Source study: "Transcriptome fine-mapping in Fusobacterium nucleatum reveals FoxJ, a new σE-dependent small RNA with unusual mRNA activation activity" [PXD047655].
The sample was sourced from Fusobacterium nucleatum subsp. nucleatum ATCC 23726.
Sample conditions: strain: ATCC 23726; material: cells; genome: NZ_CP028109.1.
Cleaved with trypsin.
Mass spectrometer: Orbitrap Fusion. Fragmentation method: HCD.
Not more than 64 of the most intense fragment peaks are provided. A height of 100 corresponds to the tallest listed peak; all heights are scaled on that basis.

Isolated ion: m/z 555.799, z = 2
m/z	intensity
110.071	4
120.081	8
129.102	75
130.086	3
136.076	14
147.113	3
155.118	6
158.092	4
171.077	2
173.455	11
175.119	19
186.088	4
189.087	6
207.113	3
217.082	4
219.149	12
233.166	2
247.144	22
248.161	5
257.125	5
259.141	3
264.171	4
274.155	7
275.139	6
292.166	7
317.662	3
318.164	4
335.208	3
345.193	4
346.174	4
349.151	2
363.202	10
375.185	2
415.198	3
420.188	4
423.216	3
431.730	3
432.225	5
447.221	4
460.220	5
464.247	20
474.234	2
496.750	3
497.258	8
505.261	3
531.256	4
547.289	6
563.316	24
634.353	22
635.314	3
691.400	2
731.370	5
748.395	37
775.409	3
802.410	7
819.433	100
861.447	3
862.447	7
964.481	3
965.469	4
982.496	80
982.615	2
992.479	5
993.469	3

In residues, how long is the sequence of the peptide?
10 residues in total.

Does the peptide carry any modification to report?
The answer is no.

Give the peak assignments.
819.433 y8
982.496 y9
748.395 b7
563.316 y5
634.353 y6
464.247 y4
175.119 y1
136.076 Imm-Y
363.202 b3
274.155 b2-H2O
802.410 y8-NH3
292.166 b2
275.139 b2-NH3
547.289 prec-NH3(2+)
189.087 TS internal
257.125 ANA internal
460.220 b4-NH3
731.370 b7-NH3
158.092 y1-NH3
345.193 b3-H2O
447.221 y4-NH3
346.174 b3-NH3
264.171 a2
420.188 YANA internal
531.256 b5-NH3
186.088 AN internal
965.469 y9-NH3
964.481 y9-H2O
259.141 y2-NH3
335.208 a3
349.151 YAN internal
171.077 TS-H2O internal

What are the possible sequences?
KYANAVTSTR (0.99)

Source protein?
TonB-dependent receptor plug domain protein (HMPREF0397_0113, D5RA78), residues 621 to 630.

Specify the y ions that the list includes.
y1, y4, y5, y6, y8 and y9.

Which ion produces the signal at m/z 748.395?
The peak at m/z 748.395 belongs to b7, i.e. the first 7 residues (KYANAVT), charge 1+.